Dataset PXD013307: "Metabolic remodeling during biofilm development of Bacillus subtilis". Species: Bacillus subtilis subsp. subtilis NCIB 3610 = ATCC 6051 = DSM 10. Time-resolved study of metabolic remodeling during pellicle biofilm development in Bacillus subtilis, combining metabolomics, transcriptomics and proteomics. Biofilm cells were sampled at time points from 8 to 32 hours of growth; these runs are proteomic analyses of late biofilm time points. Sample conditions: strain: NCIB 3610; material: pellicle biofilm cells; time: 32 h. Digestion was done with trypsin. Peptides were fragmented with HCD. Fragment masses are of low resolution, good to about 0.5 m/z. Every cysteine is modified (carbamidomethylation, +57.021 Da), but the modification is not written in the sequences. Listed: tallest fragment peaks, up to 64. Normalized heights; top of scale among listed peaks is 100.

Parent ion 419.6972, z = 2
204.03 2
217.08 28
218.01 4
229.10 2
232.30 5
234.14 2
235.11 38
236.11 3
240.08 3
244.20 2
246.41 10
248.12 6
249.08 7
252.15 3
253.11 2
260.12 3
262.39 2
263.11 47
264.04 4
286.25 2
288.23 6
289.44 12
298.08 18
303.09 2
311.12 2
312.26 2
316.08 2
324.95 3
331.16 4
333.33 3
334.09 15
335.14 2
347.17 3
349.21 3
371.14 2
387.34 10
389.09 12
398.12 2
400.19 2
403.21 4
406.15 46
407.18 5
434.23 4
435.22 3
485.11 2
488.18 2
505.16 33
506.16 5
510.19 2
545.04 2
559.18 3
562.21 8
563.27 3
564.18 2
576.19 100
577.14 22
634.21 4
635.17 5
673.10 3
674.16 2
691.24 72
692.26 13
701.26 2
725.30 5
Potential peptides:
  FDAVCAR (0.98)
Molecular formula: C35H55N11O11S
Mass error: -0.6 ppm
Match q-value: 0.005
Annotated peaks: y3 406.15 | y4 505.16 | y5 576.19 | y6 691.24 | b2 263.11 | b3 334.09 | y2-NH3 229.10 | y3-NH3 389.09 | y4-NH3 488.18 | y5-NH3 559.18 | b3-H2O 316.08 | a2 235.11 | y3 isotope 407.18 | y4 isotope 506.16 | y5 isotope 577.14 | y6 isotope 692.26